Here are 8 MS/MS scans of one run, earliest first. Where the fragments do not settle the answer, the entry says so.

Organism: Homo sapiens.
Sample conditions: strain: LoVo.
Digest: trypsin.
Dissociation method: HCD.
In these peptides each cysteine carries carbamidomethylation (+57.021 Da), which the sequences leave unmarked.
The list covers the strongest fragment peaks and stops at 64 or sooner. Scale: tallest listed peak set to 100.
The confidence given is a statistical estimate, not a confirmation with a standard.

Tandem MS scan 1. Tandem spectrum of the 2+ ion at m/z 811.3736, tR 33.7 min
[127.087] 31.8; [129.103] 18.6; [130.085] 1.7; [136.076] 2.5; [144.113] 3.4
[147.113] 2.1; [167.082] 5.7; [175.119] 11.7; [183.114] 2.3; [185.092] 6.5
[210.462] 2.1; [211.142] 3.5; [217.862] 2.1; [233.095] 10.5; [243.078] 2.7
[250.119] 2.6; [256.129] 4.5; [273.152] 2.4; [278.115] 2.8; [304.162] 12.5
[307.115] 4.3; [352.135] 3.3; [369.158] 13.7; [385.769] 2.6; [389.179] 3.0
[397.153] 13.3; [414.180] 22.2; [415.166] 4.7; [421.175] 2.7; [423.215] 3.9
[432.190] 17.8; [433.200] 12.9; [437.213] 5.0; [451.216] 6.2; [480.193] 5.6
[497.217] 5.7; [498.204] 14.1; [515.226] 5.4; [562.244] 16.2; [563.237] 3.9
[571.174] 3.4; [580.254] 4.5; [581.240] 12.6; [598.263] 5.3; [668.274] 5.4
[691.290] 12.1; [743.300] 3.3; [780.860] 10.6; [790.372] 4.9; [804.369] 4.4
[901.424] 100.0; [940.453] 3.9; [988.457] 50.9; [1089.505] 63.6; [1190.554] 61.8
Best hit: [Carbamyl]-EMKTTSPLEEEER
Certainty: probable, 95%
Modifications: carbamylation on the N-terminus | Bonds covered: 10 of 12
Peak identities:
[127.087] 31.8 (?); [129.103] 18.6 (?); [130.085] 1.7 (?); [136.076] 2.5 (?); [144.113] 3.4 (?)
[147.113] 2.1 (?); [167.082] 5.7 (int. SP-H2O); [175.119] 11.7 (y1); [183.114] 2.3 (?); [185.092] 6.5 (int. SP)
[210.462] 2.1 (?); [211.142] 3.5 (int. PL); [217.862] 2.1 (?); [233.095] 10.5 (?); [243.078] 2.7 (?)
[250.119] 2.6 (?); [256.129] 4.5 (?); [273.152] 2.4 (?); [278.115] 2.8 (?); [304.162] 12.5 (y2)
[307.115] 4.3 (?); [352.135] 3.3 (?); [369.158] 13.7 (?); [385.769] 2.6 (?); [389.179] 3.0 (?)
[397.153] 13.3 (?); [414.180] 22.2 (b3-H2O); [415.166] 4.7 (b3-NH3); [421.175] 2.7 (?); [423.215] 3.9 (?)
[432.190] 17.8 (b3); [433.200] 12.9 (y3); [437.213] 5.0 (?); [451.216] 6.2 (y7^2); [480.193] 5.6 (?)
[497.217] 5.7 (?); [498.204] 14.1 (?); [515.226] 5.4 (b4-H2O); [562.244] 16.2 (y4); [563.237] 3.9 (?)
[571.174] 3.4 (?); [580.254] 4.5 (?); [581.240] 12.6 (?); [598.263] 5.3 (?); [668.274] 5.4 (?)
[691.290] 12.1 (y5); [743.300] 3.3 (?); [780.860] 10.6 (?); [790.372] 4.9 (?); [804.369] 4.4 (y6)
[901.424] 100.0 (y7); [940.453] 3.9 (?); [988.457] 50.9 (y8); [1089.505] 63.6 (y9); [1190.554] 61.8 (y10)

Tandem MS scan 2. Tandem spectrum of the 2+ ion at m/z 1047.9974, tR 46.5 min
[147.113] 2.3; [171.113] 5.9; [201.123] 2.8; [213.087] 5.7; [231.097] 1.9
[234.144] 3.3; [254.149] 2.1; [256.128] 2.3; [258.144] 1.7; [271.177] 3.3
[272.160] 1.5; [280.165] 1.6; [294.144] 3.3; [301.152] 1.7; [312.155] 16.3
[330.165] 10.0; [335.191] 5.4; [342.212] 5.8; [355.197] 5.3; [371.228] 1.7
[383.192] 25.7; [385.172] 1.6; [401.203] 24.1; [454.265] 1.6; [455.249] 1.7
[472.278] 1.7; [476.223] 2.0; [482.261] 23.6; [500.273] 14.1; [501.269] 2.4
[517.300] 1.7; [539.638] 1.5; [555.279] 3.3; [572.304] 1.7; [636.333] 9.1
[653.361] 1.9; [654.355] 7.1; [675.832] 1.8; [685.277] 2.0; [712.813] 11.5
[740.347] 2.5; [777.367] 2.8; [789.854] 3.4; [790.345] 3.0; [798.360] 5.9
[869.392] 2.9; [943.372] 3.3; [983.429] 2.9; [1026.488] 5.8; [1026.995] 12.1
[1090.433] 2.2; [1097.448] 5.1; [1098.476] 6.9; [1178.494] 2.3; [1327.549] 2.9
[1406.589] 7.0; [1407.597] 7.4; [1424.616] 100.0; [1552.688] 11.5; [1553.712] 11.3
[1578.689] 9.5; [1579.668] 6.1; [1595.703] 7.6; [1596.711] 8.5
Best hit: ETVAVK[Carbamyl]PTENNEEEFTSK
Certainty: confident, 99%
Modifications: carbamylation on K6 | Bonds covered: 13 of 17
Peak identities:
[147.113] 2.3 (y1); [171.113] 5.9 (int. VA); [201.123] 2.8 (int. TV); [213.087] 5.7 (b2-H2O); [231.097] 1.9 (b2)
[234.144] 3.3 (y2); [254.149] 2.1 (int. TVA-H2O); [256.128] 2.3 (?); [258.144] 1.7 (?); [271.177] 3.3 (int. VK[Carbamyl])
[272.160] 1.5 (int. TVA); [280.165] 1.6 (?); [294.144] 3.3 (?); [301.152] 1.7 (?); [312.155] 16.3 (b3-H2O)
[330.165] 10.0 (b3); [335.191] 5.4 (y3); [342.212] 5.8 (int. AVK[Carbamyl]); [355.197] 5.3 (?); [371.228] 1.7 (int. TVAV)
[383.192] 25.7 (b4-H2O); [385.172] 1.6 (?); [401.203] 24.1 (b4); [454.265] 1.6 (?); [455.249] 1.7 (?)
[472.278] 1.7 (a5); [476.223] 2.0 (?); [482.261] 23.6 (y4); [500.273] 14.1 (b5); [501.269] 2.4 (?)
[517.300] 1.7 (?); [539.638] 1.5 (?); [555.279] 3.3 (?); [572.304] 1.7 (?); [636.333] 9.1 (?)
[653.361] 1.9 (b6-H2O); [654.355] 7.1 (b6-NH3); [675.832] 1.8 (?); [685.277] 2.0 (int. PTENNE); [712.813] 11.5 (y12^2)
[740.347] 2.5 (y6); [777.367] 2.8 (?); [789.854] 3.4 (y13-NH3^2); [790.345] 3.0 (?); [798.360] 5.9 (y13^2)
[869.392] 2.9 (y7); [943.372] 3.3 (?); [983.429] 2.9 (y8); [1026.488] 5.8 (?); [1026.995] 12.1 (?)
[1090.433] 2.2 (?); [1097.448] 5.1 (?); [1098.476] 6.9 (?); [1178.494] 2.3 (?); [1327.549] 2.9 (y11)
[1406.589] 7.0 (y12-H2O); [1407.597] 7.4 (y12-NH3); [1424.616] 100.0 (y12); [1552.688] 11.5 (?); [1553.712] 11.3 (?)
[1578.689] 9.5 (y13-NH3); [1579.668] 6.1 (?); [1595.703] 7.6 (y13); [1596.711] 8.5 (b14-NH3)

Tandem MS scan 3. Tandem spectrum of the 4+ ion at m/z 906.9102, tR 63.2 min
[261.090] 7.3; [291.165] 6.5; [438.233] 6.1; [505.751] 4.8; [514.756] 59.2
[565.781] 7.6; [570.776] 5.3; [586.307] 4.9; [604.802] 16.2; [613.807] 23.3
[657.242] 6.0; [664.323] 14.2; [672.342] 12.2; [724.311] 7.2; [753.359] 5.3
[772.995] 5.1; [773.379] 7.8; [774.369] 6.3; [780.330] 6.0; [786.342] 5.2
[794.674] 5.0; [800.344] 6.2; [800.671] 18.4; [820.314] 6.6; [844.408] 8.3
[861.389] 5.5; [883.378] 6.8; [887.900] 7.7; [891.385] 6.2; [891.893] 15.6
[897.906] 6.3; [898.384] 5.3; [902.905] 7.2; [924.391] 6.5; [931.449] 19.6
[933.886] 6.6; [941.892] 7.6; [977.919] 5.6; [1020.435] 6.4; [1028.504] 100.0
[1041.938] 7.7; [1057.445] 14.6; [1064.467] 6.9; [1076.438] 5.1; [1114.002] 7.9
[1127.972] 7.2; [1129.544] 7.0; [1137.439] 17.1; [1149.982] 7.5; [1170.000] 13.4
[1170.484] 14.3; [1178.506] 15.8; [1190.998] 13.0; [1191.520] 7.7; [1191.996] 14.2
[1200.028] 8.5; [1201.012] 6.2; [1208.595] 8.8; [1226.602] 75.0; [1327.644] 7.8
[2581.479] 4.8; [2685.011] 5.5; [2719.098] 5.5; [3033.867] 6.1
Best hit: [Carbamyl]-SEESSHYSTEKESEKTAESQTPTPSATSFFSGK
Certainty: possible, 60%
Could also be: SEESSHYSTEKESEK[Carbamyl]TAESQTPTPSATSFFSGK - unlikely, 15%; SEESSHYSTEK[Carbamyl]ESEKTAESQTPTPSATSFFSGK - unlikely, 10%
Too few site-determining ions to place the modification firmly.
Peak identities (best match):
[261.090] 7.3 (?); [291.165] 6.5 (y3); [438.233] 6.1 (y4); [505.751] 4.8 (y10-H2O^2); [514.756] 59.2 (y10^2)
[565.781] 7.6 (?); [570.776] 5.3 (?); [586.307] 4.9 (?); [604.802] 16.2 (y12-H2O^2); [613.807] 23.3 (y12^2)
[657.242] 6.0 (?); [664.323] 14.2 (y13^2); [672.342] 12.2 (y6); [724.311] 7.2 (?); [753.359] 5.3 (?)
[772.995] 5.1 (?); [773.379] 7.8 (y7); [774.369] 6.3 (?); [780.330] 6.0 (?); [786.342] 5.2 (?)
[794.674] 5.0 (?); [800.344] 6.2 (b21^3); [800.671] 18.4 (?); [820.314] 6.6 (?); [844.408] 8.3 (y8)
[861.389] 5.5 (?); [883.378] 6.8 (?); [887.900] 7.7 (?); [891.385] 6.2 (b15^2); [891.893] 15.6 (?)
[897.906] 6.3 (?); [898.384] 5.3 (?); [902.905] 7.2 (?); [924.391] 6.5 (?); [931.449] 19.6 (y9)
[933.886] 6.6 (?); [941.892] 7.6 (b16^2); [977.919] 5.6 (?); [1020.435] 6.4 (?); [1028.504] 100.0 (y10)
[1041.938] 7.7 (b18^2); [1057.445] 14.6 (?); [1064.467] 6.9 (?); [1076.438] 5.1 (b19-H2O^2); [1114.002] 7.9 (?)
[1127.972] 7.2 (?); [1129.544] 7.0 (y11); [1137.439] 17.1 (?); [1149.982] 7.5 (?); [1170.000] 13.4 (?)
[1170.484] 14.3 (?); [1178.506] 15.8 (?); [1190.998] 13.0 (b21-H2O^2); [1191.520] 7.7 (b21-NH3^2); [1191.996] 14.2 (?)
[1200.028] 8.5 (b21^2); [1201.012] 6.2 (?); [1208.595] 8.8 (y12-H2O); [1226.602] 75.0 (y12); [1327.644] 7.8 (y13)
[2581.479] 4.8 (?); [2685.011] 5.5 (?); [2719.098] 5.5 (?); [3033.867] 6.1 (?)

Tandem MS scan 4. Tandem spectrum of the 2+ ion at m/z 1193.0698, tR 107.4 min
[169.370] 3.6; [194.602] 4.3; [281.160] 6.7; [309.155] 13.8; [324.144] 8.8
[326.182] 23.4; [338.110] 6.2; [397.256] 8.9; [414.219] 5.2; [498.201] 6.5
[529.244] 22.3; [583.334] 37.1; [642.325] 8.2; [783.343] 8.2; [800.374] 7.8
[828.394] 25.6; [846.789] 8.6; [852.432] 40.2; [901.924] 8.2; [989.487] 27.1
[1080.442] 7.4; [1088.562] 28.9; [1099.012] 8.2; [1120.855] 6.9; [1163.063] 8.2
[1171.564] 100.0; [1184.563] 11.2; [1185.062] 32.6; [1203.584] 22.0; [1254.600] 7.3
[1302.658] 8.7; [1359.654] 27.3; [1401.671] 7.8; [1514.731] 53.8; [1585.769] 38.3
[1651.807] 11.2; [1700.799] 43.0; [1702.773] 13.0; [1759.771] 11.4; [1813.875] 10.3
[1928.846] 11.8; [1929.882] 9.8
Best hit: [Carbamyl]-GPKMDIDAPDVDVHGPDWHLK
Certainty: confident, 99%
Modifications: carbamylation on the N-terminus | Bonds covered: 12 of 20
Peak identities:
[169.370] 3.6 (?); [194.602] 4.3 (?); [281.160] 6.7 (?); [309.155] 13.8 (b3-NH3); [324.144] 8.8 (int. WH)
[326.182] 23.4 (b3); [338.110] 6.2 (?); [397.256] 8.9 (y3); [414.219] 5.2 (?); [498.201] 6.5 (?)
[529.244] 22.3 (?); [583.334] 37.1 (y4); [642.325] 8.2 (?); [783.343] 8.2 (b7-NH3); [800.374] 7.8 (?)
[828.394] 25.6 (?); [846.789] 8.6 (?); [852.432] 40.2 (y7); [901.924] 8.2 (?); [989.487] 27.1 (y8)
[1080.442] 7.4 (?); [1088.562] 28.9 (y9); [1099.012] 8.2 (?); [1120.855] 6.9 (?); [1163.063] 8.2 (?)
[1171.564] 100.0 (?); [1184.563] 11.2 (precursor-NH3^2); [1185.062] 32.6 (?); [1203.584] 22.0 (y10); [1254.600] 7.3 (?)
[1302.658] 8.7 (y11); [1359.654] 27.3 (?); [1401.671] 7.8 (?); [1514.731] 53.8 (y13); [1585.769] 38.3 (y14)
[1651.807] 11.2 (?); [1700.799] 43.0 (y15); [1702.773] 13.0 (?); [1759.771] 11.4 (?); [1813.875] 10.3 (y16)
[1928.846] 11.8 (?); [1929.882] 9.8 (?)

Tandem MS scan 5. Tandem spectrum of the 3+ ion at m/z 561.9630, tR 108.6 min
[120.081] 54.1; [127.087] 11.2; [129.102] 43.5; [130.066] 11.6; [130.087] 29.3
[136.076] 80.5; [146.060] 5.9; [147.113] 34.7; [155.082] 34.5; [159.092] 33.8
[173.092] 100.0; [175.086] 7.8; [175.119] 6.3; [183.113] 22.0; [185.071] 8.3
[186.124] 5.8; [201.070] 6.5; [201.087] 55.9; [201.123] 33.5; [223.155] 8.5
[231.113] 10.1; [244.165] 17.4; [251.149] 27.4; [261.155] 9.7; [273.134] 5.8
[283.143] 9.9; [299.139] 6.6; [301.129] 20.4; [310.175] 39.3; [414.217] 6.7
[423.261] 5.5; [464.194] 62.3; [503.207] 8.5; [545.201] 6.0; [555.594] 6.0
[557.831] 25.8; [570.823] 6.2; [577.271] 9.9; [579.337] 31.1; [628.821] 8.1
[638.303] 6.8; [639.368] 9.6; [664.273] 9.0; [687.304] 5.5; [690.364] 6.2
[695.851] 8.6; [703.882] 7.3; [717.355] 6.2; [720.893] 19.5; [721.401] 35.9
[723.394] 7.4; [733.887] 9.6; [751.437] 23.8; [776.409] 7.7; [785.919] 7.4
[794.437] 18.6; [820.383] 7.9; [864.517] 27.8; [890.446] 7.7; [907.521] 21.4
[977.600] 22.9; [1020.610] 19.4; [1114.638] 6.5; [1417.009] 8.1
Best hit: [Carbamyl]-AEYYHLLAEKIYK
Certainty: probable, 95%
Modifications: carbamylation on the N-terminus | Bonds covered: 9 of 12
Peak identities:
[120.081] 54.1 (?); [127.087] 11.2 (?); [129.102] 43.5 (y1-H2O); [130.066] 11.6 (?); [130.087] 29.3 (y1-NH3)
[136.076] 80.5 (imm Y); [146.060] 5.9 (?); [147.113] 34.7 (y1); [155.082] 34.5 (?); [159.092] 33.8 (?)
[173.092] 100.0 (?); [175.086] 7.8 (?); [175.119] 6.3 (?); [183.113] 22.0 (?); [185.071] 8.3 (?)
[186.124] 5.8 (?); [201.070] 6.5 (?); [201.087] 55.9 (?); [201.123] 33.5 (?); [223.155] 8.5 (?)
[231.113] 10.1 (?); [244.165] 17.4 (?); [251.149] 27.4 (?); [261.155] 9.7 (?); [273.134] 5.8 (?)
[283.143] 9.9 (?); [299.139] 6.6 (?); [301.129] 20.4 (?); [310.175] 39.3 (y2); [414.217] 6.7 (?)
[423.261] 5.5 (y3); [464.194] 62.3 (int. YYH); [503.207] 8.5 (?); [545.201] 6.0 (?); [555.594] 6.0 (?)
[557.831] 25.8 (y9^2); [570.823] 6.2 (?); [577.271] 9.9 (?); [579.337] 31.1 (?); [628.821] 8.1 (?)
[638.303] 6.8 (?); [639.368] 9.6 (y10^2); [664.273] 9.0 (?); [687.304] 5.5 (?); [690.364] 6.2 (?)
[695.851] 8.6 (?); [703.882] 7.3 (?); [717.355] 6.2 (?); [720.893] 19.5 (y11^2); [721.401] 35.9 (?)
[723.394] 7.4 (?); [733.887] 9.6 (?); [751.437] 23.8 (y6); [776.409] 7.7 (y12-H2O^2); [785.919] 7.4 (?)
[794.437] 18.6 (?); [820.383] 7.9 (?); [864.517] 27.8 (y7); [890.446] 7.7 (?); [907.521] 21.4 (?)
[977.600] 22.9 (y8); [1020.610] 19.4 (?); [1114.638] 6.5 (?); [1417.009] 8.1 (?)

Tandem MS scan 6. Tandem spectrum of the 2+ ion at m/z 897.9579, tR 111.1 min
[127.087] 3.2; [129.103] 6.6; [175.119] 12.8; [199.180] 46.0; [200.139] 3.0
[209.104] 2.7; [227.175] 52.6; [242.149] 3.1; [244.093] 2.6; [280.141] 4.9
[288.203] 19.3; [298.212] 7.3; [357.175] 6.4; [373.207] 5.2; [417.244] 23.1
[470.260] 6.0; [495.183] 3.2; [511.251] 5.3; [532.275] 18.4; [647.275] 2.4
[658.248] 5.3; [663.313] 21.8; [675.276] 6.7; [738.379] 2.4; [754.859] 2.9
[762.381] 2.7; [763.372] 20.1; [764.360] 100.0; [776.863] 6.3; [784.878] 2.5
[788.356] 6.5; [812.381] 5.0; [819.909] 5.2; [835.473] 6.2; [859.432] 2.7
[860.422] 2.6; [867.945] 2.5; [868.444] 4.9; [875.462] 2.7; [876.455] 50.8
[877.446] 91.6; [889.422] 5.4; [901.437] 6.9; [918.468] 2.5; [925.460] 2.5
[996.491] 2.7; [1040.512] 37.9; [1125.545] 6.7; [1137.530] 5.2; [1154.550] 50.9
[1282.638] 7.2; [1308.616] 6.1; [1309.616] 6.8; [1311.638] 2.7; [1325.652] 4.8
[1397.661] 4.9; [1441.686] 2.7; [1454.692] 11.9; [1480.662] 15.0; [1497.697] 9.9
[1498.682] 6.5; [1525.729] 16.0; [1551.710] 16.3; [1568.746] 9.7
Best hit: ILAGDK[Carbamyl]NYITMDELR
Certainty: probable, 85%
Could also be: [Carbamyl]-ILAGDKNYITMDELR - unlikely, 10%
Too few site-determining ions to place the modification firmly.
Modifications: carbamylation on K6 | Bonds covered: 12 of 14
Peak identities (best match):
[127.087] 3.2 (?); [129.103] 6.6 (?); [175.119] 12.8 (y1); [199.180] 46.0 (a2); [200.139] 3.0 (?)
[209.104] 2.7 (?); [227.175] 52.6 (b2); [242.149] 3.1 (int. LAG); [244.093] 2.6 (int. AGD); [280.141] 4.9 (?)
[288.203] 19.3 (y2); [298.212] 7.3 (b3); [357.175] 6.4 (int. LAGD); [373.207] 5.2 (?); [417.244] 23.1 (y3)
[470.260] 6.0 (b5); [495.183] 3.2 (?); [511.251] 5.3 (?); [532.275] 18.4 (y4); [647.275] 2.4 (?)
[658.248] 5.3 (?); [663.313] 21.8 (y5); [675.276] 6.7 (?); [738.379] 2.4 (b7-NH3); [754.859] 2.9 (?)
[762.381] 2.7 (?); [763.372] 20.1 (?); [764.360] 100.0 (y6); [776.863] 6.3 (?); [784.878] 2.5 (y13^2)
[788.356] 6.5 (?); [812.381] 5.0 (?); [819.909] 5.2 (?); [835.473] 6.2 (?); [859.432] 2.7 (y7-H2O)
[860.422] 2.6 (y7-NH3); [867.945] 2.5 (?); [868.444] 4.9 (?); [875.462] 2.7 (?); [876.455] 50.8 (?)
[877.446] 91.6 (y7); [889.422] 5.4 (?); [901.437] 6.9 (b8-NH3); [918.468] 2.5 (b8); [925.460] 2.5 (?)
[996.491] 2.7 (?); [1040.512] 37.9 (y8); [1125.545] 6.7 (?); [1137.530] 5.2 (y9-NH3); [1154.550] 50.9 (y9)
[1282.638] 7.2 (?); [1308.616] 6.1 (y10-NH3); [1309.616] 6.8 (y10-NH3 13C); [1311.638] 2.7 (?); [1325.652] 4.8 (y10)
[1397.661] 4.9 (?); [1441.686] 2.7 (?); [1454.692] 11.9 (?); [1480.662] 15.0 (y12-NH3); [1497.697] 9.9 (y12)
[1498.682] 6.5 (?); [1525.729] 16.0 (?); [1551.710] 16.3 (y13-NH3); [1568.746] 9.7 (y13)

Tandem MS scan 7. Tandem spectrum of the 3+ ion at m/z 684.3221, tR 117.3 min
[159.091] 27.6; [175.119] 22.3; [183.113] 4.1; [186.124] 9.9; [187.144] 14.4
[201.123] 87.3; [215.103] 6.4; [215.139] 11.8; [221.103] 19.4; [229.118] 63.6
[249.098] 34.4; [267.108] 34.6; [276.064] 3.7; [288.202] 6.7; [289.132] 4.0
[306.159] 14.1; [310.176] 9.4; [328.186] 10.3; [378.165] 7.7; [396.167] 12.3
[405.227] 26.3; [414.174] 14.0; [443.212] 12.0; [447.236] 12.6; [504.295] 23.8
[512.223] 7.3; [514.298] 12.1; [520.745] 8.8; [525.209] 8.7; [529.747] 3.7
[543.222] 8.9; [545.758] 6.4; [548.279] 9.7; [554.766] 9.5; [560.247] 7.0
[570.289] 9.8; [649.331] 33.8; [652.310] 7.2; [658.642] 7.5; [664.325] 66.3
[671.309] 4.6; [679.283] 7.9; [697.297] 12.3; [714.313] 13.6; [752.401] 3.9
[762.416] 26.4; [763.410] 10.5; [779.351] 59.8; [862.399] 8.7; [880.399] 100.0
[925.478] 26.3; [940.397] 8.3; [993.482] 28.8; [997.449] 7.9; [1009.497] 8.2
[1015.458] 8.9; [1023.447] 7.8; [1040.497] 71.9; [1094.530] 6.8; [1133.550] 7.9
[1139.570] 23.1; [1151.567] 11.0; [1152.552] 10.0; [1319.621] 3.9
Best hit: EHFEK[Carbamyl]WGTLTDCVVMR
Certainty: confident, 99%
Modifications: carbamylation on K5 | Bonds covered: 13 of 15
Peak identities:
[159.091] 27.6 (imm W); [175.119] 22.3 (y1); [183.113] 4.1 (?); [186.124] 9.9 (?); [187.144] 14.4 (int. TL-CO)
[201.123] 87.3 (?); [215.103] 6.4 (?); [215.139] 11.8 (int. TL); [221.103] 19.4 (?); [229.118] 63.6 (?)
[249.098] 34.4 (b2-H2O); [267.108] 34.6 (b2); [276.064] 3.7 (int. DC); [288.202] 6.7 (?); [289.132] 4.0 (y2-NH3)
[306.159] 14.1 (y2); [310.176] 9.4 (?); [328.186] 10.3 (?); [378.165] 7.7 (?); [396.167] 12.3 (b3-H2O)
[405.227] 26.3 (y3); [414.174] 14.0 (b3); [443.212] 12.0 (?); [447.236] 12.6 (?); [504.295] 23.8 (y4)
[512.223] 7.3 (?); [514.298] 12.1 (?); [520.745] 8.8 (?); [525.209] 8.7 (b4-H2O); [529.747] 3.7 (?)
[543.222] 8.9 (b4); [545.758] 6.4 (?); [548.279] 9.7 (?); [554.766] 9.5 (?); [560.247] 7.0 (?)
[570.289] 9.8 (?); [649.331] 33.8 (?); [652.310] 7.2 (?); [658.642] 7.5 (?); [664.325] 66.3 (y5)
[671.309] 4.6 (?); [679.283] 7.9 (?); [697.297] 12.3 (b5-NH3); [714.313] 13.6 (b5); [752.401] 3.9 (?)
[762.416] 26.4 (?); [763.410] 10.5 (?); [779.351] 59.8 (y6); [862.399] 8.7 (?); [880.399] 100.0 (y7)
[925.478] 26.3 (?); [940.397] 8.3 (b7-NH3); [993.482] 28.8 (y8); [997.449] 7.9 (?); [1009.497] 8.2 (?)
[1015.458] 8.9 (?); [1023.447] 7.8 (?); [1040.497] 71.9 (?); [1094.530] 6.8 (y9); [1133.550] 7.9 (y10-H2O)
[1139.570] 23.1 (?); [1151.567] 11.0 (?); [1152.552] 10.0 (?); [1319.621] 3.9 (y11-H2O)

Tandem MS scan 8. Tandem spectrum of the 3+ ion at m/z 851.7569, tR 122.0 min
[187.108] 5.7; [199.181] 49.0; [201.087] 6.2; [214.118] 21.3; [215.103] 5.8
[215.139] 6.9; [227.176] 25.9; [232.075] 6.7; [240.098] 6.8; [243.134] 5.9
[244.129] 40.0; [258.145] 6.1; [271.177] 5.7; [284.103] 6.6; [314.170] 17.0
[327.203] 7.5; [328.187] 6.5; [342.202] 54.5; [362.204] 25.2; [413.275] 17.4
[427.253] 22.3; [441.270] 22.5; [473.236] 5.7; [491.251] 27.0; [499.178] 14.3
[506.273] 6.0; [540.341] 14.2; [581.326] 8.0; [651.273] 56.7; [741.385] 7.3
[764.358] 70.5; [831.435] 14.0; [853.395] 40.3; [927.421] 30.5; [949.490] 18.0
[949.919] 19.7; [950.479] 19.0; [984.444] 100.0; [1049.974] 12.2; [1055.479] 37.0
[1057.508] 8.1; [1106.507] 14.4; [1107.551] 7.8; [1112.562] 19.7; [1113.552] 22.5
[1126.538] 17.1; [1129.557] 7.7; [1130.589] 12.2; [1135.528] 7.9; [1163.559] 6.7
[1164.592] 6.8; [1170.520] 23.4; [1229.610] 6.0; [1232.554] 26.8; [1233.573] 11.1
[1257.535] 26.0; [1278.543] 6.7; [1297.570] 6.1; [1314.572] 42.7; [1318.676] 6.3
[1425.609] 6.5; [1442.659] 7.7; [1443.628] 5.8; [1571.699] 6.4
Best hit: IIDVVK[Carbamyl]TGIEQGSDAGYLCESQK
Certainty: confident, 99%
Modifications: carbamylation on K6 | Bonds covered: 14 of 22
Peak identities:
[187.108] 5.7 (int. DV-CO); [199.181] 49.0 (a2); [201.087] 6.2 (?); [214.118] 21.3 (?); [215.103] 5.8 (int. DV)
[215.139] 6.9 (int. IE-CO); [227.176] 25.9 (b2); [232.075] 6.7 (?); [240.098] 6.8 (?); [243.134] 5.9 (int. IE)
[244.129] 40.0 (?); [258.145] 6.1 (y2-NH3); [271.177] 5.7 (int. VK[Carbamyl]); [284.103] 6.6 (?); [314.170] 17.0 (int. DVV)
[327.203] 7.5 (?); [328.187] 6.5 (int. IDV); [342.202] 54.5 (b3); [362.204] 25.2 (y3); [413.275] 17.4 (a4)
[427.253] 22.3 (int. IDVV); [441.270] 22.5 (b4); [473.236] 5.7 (y4-H2O); [491.251] 27.0 (y4); [499.178] 14.3 (?)
[506.273] 6.0 (?); [540.341] 14.2 (b5); [581.326] 8.0 (?); [651.273] 56.7 (y5); [741.385] 7.3 (b14-NH3^2)
[764.358] 70.5 (y6); [831.435] 14.0 (?); [853.395] 40.3 (?); [927.421] 30.5 (y7); [949.490] 18.0 (?)
[949.919] 19.7 (?); [950.479] 19.0 (?); [984.444] 100.0 (y8); [1049.974] 12.2 (?); [1055.479] 37.0 (y9)
[1057.508] 8.1 (?); [1106.507] 14.4 (?); [1107.551] 7.8 (?); [1112.562] 19.7 (?); [1113.552] 22.5 (?)
[1126.538] 17.1 (?); [1129.557] 7.7 (?); [1130.589] 12.2 (?); [1135.528] 7.9 (?); [1163.559] 6.7 (?)
[1164.592] 6.8 (?); [1170.520] 23.4 (y10); [1229.610] 6.0 (?); [1232.554] 26.8 (?); [1233.573] 11.1 (?)
[1257.535] 26.0 (y11); [1278.543] 6.7 (?); [1297.570] 6.1 (?); [1314.572] 42.7 (y12); [1318.676] 6.3 (?)
[1425.609] 6.5 (y13-NH3); [1442.659] 7.7 (?); [1443.628] 5.8 (?); [1571.699] 6.4 (?)